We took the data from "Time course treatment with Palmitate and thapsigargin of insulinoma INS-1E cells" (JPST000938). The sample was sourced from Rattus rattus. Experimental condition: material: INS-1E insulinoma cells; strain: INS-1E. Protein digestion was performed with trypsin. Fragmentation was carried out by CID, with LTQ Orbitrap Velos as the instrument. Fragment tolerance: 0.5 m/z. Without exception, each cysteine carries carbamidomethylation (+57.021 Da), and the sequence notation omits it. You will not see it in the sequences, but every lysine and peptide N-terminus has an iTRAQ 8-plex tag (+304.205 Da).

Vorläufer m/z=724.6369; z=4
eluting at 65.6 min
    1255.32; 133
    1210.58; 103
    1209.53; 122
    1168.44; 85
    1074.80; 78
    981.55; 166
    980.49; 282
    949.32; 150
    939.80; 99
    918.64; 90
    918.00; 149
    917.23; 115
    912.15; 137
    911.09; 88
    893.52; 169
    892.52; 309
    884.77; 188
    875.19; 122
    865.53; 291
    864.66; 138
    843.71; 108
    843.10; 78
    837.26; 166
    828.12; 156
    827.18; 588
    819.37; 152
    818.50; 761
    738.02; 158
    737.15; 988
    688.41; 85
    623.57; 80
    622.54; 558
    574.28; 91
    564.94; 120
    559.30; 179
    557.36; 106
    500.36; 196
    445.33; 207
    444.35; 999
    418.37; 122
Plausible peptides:
1. IRPTVQEDGGDVIYRGFEDGIVR [0.99]
PTMs: only the fixed ones
Calculated monoisotopic mass: 2894.5193 Da
Error: -0.3 ppm
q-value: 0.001
Precursor neutral mass: 2894.518 Da
Annotated peaks: 418.37 is b1+ | 444.35 is y4+ | 445.33 is y4+ iso1 | 500.36 is b6++ | 557.36 is b2-NH3+ | 559.30 is y5+ | 564.94 is b7++ | 574.28 is b2+ | 622.54 is b8++ | 688.41 is y6+ | 737.15 is b11++ | 827.18 is y15++ | 837.26 is b20+++ | 843.10 is b13++ | 884.77 is y16++ | 892.52 is y8+ | 893.52 is y8+ iso1 | 949.32 is y17++ | 1255.32 is b20++